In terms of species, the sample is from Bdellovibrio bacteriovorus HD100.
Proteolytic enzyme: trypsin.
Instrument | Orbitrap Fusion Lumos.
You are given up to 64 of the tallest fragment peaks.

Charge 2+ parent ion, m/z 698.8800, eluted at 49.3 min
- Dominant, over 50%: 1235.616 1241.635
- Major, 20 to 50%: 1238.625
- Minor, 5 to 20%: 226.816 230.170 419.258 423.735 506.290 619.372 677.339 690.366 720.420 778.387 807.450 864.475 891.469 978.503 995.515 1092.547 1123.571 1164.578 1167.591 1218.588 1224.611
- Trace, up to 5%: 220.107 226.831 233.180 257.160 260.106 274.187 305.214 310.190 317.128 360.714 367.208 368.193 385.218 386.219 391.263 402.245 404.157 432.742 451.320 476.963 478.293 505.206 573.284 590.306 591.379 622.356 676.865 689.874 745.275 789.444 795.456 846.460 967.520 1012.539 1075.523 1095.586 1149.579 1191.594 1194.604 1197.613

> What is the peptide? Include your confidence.
(tmtpro)-NSLTSGMQVR
How sure: firm, 99%

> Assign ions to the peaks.
mz,ion
257.160,y2-NH3+
274.187,y2+
305.214,tag ion
317.128,internal-GMQ
385.218,y3-NH3+
391.263,a1+
402.245,y3+
404.157,internal-SGMQ
419.258,b1+
478.293,a2+
506.290,b2+
573.284,y5-NH3+
590.306,y5+
591.379,a3+
619.372,b3+
677.339,y6+
689.874,precursor-H2O++
690.366,precursor-NH3++
720.420,b4+
778.387,y7+
789.444,b5-H2O+
807.450,b5+
846.460,b6-H2O+
864.475,b6+
891.469,y8+
967.520,a7+
978.503,y9+
995.515,b7+
1123.571,b8+

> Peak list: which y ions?
y2, y3, y5, y6, y7, y8 and y9.

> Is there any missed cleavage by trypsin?
None.

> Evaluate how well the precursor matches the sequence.
The calculated m/z equals 698.8805; accordingly, the error equals -0.7 ppm.